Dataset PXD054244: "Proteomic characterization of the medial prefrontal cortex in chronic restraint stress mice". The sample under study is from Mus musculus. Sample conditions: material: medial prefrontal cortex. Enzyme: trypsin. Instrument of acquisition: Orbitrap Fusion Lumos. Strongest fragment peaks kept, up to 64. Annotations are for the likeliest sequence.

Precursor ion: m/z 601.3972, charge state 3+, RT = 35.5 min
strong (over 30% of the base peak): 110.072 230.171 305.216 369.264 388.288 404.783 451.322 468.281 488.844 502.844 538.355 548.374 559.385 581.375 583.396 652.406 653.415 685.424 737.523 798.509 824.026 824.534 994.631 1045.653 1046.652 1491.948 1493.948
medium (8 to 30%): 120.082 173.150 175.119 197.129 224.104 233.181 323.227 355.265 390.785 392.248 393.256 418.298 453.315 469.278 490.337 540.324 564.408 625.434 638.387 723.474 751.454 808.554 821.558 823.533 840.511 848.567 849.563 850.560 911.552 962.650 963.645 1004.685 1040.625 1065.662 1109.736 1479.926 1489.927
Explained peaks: 451.322 y1+ +K[+304.2071], 538.355 y2+ +S, 685.424 y3+ +F, 798.509 y4+ +L, 994.631 y6+ +PV, 1065.662 y7+ +A, 737.523 b1+ +[+304.2071]-K[+304.2071], 369.264 b1++, 808.554 b2+ +A, 404.783 b2++, 453.315 b3++ +P, 1004.685 b4+ +V, 502.844 b4++, 559.385 b5++ +L, 120.082 imm(F), 305.216 intact tag
Match: [+304.2071]-K[+304.2071]APVLFSK[+304.2071]
Est. probability: 99%
Runners-up: none
PTMs: a TMTpro tag on the N-terminus, a TMTpro tag on K1 and a TMTpro tag on K8 | Monoisotopic mass: 1801.1647 Da | Mass error: +2.8 ppm | Intensity explained: 33% | Cleavages seen: 7 of 7 | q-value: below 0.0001 | From protein: NAD(P) transhydrogenase, mitochondrial (Nnt, Q61941) | Measured neutral mass: 1801.170 Da | Order taken from the database: none